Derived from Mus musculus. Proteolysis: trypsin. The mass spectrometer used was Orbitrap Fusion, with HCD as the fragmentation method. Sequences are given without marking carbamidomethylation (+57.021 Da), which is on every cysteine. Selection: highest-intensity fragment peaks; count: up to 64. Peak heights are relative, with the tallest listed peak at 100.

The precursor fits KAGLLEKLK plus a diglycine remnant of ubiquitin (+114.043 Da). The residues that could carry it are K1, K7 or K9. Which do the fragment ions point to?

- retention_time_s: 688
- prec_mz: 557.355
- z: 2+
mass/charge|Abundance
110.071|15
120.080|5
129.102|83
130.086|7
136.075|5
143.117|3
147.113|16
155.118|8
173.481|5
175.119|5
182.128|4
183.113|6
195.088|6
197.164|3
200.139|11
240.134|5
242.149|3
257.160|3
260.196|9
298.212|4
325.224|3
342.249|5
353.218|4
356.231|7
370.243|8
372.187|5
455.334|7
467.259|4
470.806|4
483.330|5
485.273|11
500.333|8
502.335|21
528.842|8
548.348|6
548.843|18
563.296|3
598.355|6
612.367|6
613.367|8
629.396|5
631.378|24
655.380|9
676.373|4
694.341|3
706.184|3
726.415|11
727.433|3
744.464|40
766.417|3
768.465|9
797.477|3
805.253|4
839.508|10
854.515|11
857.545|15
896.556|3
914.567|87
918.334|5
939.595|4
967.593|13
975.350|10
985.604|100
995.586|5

For y1 at 147.113, y2 at 260.196 and b7 at 854.515, K7 gives a match and placement on K9 gives none. K7 fits y5 at 744.464, y7 at 914.567 and y8 at 985.604; the alternative, K1, fails to. Position of the modification: K7. Written out: KAGLLEK(+114.04)LK.

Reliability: 0.99
Peak labels: 147.113 (y1), 260.196 (y2), 502.335 (y3), 631.378 (y4), 744.464 (y5), 857.545 (y6), 914.567 (y7), 985.604 (y8), 200.139 (b2), 257.160 (b3), 370.243 (b4), 483.330 (b5), 612.367 (b6), 854.515 (b7), 967.593 (b8), 129.102 (y1-H2O), 130.086 (y1-NH3), 613.367 (y4-H2O), 727.433 (y5-NH3), 896.556 (y7-H2O), 182.128 (b2-H2O), 183.113 (b2-NH3), 240.134 (b3-NH3), 353.218 (b4-NH3), 342.249 (a4), 455.334 (a5), 939.595 (a8), 548.348 (p-H2O^2), 548.843 (p-NH3^2), 242.149 (int. AGL), 356.231 (int. K(+114.04)L), 372.187 (int. EK(+114.04)), 467.259 (int. LEK(+114.04)-H2O), 485.273 (int. LEK(+114.04)), 598.355 (int. LLEK(+114.04))